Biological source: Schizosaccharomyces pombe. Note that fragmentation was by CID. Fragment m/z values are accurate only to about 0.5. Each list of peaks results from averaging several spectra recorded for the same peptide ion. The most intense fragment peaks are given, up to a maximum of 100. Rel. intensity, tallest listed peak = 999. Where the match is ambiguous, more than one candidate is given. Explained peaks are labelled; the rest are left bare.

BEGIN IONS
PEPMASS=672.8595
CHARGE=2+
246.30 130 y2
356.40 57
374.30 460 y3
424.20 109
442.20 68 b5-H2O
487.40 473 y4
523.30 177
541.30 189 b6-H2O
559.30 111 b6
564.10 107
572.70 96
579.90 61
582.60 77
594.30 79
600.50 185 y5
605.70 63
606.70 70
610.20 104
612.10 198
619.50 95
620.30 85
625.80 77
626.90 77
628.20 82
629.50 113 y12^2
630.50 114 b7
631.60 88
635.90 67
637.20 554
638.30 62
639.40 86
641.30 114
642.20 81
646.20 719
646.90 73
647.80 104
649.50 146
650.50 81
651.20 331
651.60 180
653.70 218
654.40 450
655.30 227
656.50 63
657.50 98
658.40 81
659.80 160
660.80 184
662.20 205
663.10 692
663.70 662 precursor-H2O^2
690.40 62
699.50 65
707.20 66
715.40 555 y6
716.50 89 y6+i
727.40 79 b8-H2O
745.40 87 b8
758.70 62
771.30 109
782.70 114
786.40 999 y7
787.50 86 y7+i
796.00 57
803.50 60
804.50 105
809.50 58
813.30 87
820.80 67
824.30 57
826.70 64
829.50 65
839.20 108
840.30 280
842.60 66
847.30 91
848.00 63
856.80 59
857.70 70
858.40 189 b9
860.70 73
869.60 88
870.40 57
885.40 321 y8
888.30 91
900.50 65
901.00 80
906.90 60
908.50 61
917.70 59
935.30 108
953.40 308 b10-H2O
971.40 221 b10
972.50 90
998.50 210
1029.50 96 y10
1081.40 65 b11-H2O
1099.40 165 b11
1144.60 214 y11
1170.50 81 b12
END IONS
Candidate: SIDGSVADLIQAR, 99%
Molecular formula: C56H97N17O21
Intensity explained: 39%
Bonds covered: 11 of 12